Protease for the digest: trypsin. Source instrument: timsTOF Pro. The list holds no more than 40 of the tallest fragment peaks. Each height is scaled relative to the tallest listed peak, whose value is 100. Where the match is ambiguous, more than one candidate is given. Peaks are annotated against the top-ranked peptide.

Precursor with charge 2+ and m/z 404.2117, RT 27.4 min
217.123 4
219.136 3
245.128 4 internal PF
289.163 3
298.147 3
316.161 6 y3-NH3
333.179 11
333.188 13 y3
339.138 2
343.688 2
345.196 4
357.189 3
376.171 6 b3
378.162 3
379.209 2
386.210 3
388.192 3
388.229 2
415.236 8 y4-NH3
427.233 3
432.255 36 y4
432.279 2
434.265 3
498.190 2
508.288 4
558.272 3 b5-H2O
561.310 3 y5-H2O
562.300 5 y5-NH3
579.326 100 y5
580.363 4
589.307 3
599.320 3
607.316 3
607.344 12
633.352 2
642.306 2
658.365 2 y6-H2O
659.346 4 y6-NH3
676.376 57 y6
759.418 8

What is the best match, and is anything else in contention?
- MPFVTGR: very strong, 99%

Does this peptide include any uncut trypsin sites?
No missed cleavages.

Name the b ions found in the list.
b3.

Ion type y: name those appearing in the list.
y3, y4, y5 and y6.